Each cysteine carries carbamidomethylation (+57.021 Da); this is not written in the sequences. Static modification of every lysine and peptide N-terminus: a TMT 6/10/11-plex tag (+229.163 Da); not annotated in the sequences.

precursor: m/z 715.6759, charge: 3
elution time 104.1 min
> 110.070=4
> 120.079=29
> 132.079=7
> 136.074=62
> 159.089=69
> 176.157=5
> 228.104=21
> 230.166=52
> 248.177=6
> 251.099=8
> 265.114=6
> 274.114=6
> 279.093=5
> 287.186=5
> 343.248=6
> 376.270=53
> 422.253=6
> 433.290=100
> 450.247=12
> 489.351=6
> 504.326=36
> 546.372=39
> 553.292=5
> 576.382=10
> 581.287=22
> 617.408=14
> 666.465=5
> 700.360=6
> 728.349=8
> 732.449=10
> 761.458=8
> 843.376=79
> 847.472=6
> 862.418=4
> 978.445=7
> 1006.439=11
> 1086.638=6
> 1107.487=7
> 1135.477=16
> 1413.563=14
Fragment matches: 376.270: y1 | 433.290: y2 | 546.372: y3 | 732.449: y4 | 847.472: y5 | 287.186: b1 | 450.247: b2 | 581.287: b3 | 728.349: b4 | 843.376: b5 | 1006.439: b6 | 1135.477: b7 | 1413.563: b9 | 422.253: a2 | 553.292: a3 | 700.360: a4 | 978.445: a6 | 1107.487: a7 | 251.099: int. DY-CO | 279.093: int. DY | 120.079: imm(F) | 136.074: imm(Y) | 159.089: imm(W) | 230.166: tag ion
ID: GYMFDYEYDWIGK
ID confidence: very strong
Mods: only the fixed ones; Monoisotopic mass: 2144.0331 Da; Precursor mass error: -12.7 ppm; Explained intensity: 81%; Cleavages seen: 12 of 12; Observed mass: 2144.006 Da

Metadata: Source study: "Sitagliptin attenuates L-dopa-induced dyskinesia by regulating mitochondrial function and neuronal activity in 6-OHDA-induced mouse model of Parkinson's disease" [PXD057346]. Organism of origin: Mus musculus. Experimental condition: run type: fraction series; material: striatum; mixed conditions: vehicle + L-dopa and sitagliptin + L-dopa; fraction: fraction 05. Digest: trypsin. Fragmentation by HCD; spectra measured on Orbitrap Exploris 240.